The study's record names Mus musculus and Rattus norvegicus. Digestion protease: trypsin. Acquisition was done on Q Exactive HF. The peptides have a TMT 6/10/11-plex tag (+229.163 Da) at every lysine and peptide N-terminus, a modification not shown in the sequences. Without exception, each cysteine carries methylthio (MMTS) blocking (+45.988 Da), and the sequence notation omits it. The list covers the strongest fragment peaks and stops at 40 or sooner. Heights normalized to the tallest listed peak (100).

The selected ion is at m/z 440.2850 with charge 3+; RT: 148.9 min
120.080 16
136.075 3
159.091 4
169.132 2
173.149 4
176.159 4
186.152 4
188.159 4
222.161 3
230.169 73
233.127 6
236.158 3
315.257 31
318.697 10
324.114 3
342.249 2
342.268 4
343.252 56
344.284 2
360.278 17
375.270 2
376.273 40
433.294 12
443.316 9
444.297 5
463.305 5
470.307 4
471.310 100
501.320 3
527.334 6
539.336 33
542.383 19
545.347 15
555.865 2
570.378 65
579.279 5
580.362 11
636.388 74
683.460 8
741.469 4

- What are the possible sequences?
  IQVLPYK (prob. 98%)

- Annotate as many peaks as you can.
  {"136.075": "immonium Y", "230.169": "cleaved tag", "315.257": "a1", "318.697": "y3 2+", "343.252": "b1", "376.273": "y1", "443.316": "a2", "471.310": "b2", "539.336": "y2", "542.383": "a3", "570.378": "b3", "636.388": "y3", "683.460": "b4"}

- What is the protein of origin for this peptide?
  Xaa-Pro aminopeptidase 1 (Xpnpep1, Q6P1B1, Mus musculus), residues 263 to 269 (shared; other genes: 1).

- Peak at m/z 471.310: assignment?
  The ion at m/z 471.310 is b2, corresponding to the first 2 residues (IQ), charge 1+.

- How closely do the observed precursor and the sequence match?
  The error is -7.1 ppm, given a calculated m/z of 440.2881.

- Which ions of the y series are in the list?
  y1, y2 and y3.